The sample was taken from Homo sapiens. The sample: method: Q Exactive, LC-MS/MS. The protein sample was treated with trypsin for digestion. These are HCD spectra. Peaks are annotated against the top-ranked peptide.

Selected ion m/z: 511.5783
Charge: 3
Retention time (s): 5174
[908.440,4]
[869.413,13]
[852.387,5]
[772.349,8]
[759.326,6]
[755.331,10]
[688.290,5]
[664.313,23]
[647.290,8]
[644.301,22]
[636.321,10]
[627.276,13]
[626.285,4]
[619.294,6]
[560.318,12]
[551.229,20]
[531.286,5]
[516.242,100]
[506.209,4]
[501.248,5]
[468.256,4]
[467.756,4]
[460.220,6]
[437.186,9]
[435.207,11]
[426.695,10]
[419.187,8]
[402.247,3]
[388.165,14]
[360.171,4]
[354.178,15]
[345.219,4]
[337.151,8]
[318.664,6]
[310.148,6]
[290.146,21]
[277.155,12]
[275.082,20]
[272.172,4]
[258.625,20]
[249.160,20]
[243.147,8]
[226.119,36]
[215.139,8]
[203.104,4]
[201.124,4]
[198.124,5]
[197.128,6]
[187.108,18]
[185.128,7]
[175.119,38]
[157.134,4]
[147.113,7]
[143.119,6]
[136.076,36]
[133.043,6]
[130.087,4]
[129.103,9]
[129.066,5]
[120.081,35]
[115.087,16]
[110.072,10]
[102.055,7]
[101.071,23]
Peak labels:
y1	175.119
y2	290.146
y3	419.187
y4	516.242
y4^2	258.625
y5	644.301
y7	869.413
y7^2	435.207
b2	277.155
b3	437.186
b4	551.229
b5	664.313
y5-H2O	626.285
y5-NH3	627.276
y6-NH3	755.331
y7-NH3	852.387
y7-NH3^2	426.695
b5-NH3	647.290
a2	249.160
a5	636.321
PQ-CO internal	198.124
PQ internal	226.119
C[+57.0215]N internal	275.082
PQQ internal	354.178
LC[+57.0215]N internal	388.165
LC[+57.0215]NI internal	501.248
imm Q	101.071
imm E	102.055
imm C(cam)	133.043
imm Y	136.076
Best hit: YLC[+57.0215]NIPQQPEDR
Match probability: 0.99
Next best: n/a
Error: +2.7 ppm
Cleavages seen: 9 of 11
Protein match: Long-chain fatty acid transport protein 5 (SLC27A5, Q9Y2P5)
Position in protein: 388-399
Residues whose order the peaks leave open: Y1-L2, P6-Q7